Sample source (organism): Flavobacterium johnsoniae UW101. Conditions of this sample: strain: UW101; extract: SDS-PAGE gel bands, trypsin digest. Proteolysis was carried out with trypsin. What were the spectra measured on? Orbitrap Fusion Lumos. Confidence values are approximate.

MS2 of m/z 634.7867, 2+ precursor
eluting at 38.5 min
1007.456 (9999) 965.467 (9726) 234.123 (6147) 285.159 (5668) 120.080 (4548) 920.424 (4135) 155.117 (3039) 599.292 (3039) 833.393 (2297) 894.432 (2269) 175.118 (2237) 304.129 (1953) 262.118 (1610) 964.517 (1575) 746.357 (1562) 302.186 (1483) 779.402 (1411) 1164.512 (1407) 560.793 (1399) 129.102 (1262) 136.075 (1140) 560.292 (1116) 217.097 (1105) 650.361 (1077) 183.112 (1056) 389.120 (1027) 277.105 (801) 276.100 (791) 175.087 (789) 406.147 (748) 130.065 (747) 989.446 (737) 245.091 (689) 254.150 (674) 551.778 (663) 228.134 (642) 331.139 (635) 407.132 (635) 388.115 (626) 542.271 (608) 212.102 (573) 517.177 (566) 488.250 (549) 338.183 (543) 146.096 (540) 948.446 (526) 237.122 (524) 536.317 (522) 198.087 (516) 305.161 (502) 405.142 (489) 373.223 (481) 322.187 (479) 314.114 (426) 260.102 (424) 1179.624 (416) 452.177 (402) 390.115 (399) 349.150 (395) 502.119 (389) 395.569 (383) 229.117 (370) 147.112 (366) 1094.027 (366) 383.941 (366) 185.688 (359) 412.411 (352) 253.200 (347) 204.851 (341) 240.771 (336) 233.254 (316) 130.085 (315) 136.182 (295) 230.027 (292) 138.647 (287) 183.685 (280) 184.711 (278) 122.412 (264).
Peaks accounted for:
mz,ion
120.08,immonium F
136.08,immonium Y
175.12,y(1)
234.12,a(2)
245.09,b(2)-NH3
262.12,b(2)
331.14,b(3)-H2O
338.18,y(2)
349.15,b(3)
542.27,y(4)
599.29,y(5)
746.36,y(6)
833.39,y(7)
920.42,y(8)
989.45,y(9)-H2O
1007.46,y(9)
Hits: {"NFSSSFGGFYR": "99%"}
Chemical formula: C59H77N15O17; Calculated monoisotopic mass: 1267.5622 Da; Mass error: -2.6 ppm; Share of listed intensity explained: 41%; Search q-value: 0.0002; Protein: TonB-dependent receptor (Fjoh_1696, A5FJ96); Species: Flavobacterium johnsoniae; Observed mass: 1267.559 Da; Residues the ladder does not order: N1-F2, G8-F9